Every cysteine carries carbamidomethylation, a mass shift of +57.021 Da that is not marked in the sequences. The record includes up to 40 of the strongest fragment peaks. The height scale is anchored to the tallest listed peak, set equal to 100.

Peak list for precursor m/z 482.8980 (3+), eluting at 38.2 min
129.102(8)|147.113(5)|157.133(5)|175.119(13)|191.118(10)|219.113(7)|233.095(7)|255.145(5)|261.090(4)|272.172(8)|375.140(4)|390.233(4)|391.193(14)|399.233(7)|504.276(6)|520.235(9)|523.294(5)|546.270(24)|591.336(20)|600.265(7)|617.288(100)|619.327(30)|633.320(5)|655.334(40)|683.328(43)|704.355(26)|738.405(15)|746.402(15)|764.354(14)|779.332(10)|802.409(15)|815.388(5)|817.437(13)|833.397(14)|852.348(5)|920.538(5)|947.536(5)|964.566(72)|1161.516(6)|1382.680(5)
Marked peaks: {"175.119": "y1", "391.193": "y3", "520.235": "y4", "617.288": "y5", "764.354": "y6", "399.233": "b3", "546.270": "b4", "683.328": "b5", "600.265": "y5-17", "191.118": "b3-18(2+)", "619.327": "b5-64", "655.334": "a5"}
Proposed sequence: RELM(ox)HFPESER
Reliability: 0.99
Modifications: oxidation on M4
Elemental formula: C61H95N19O20S
Calculated monoisotopic mass: 1445.6721 Da
Mass error: +0.0 ppm
Intensity explained: 51%
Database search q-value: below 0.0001
Protein: Amine oxidase domain-containing protein (g.28406, A0A1B6GBZ3)
Location: 222-232

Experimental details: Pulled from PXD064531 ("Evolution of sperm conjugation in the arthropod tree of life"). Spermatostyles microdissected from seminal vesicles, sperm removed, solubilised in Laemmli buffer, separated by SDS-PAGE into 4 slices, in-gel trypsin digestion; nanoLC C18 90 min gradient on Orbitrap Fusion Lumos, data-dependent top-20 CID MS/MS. Sample conditions: organism: Cuerna striata; material: spermatostyles (pooled from several males); extract: SDS-PAGE gel slice, in-gel tryptic digest; fraction: gel slice 2. Enzyme used for proteolysis: trypsin. Recorded on Orbitrap Fusion Lumos.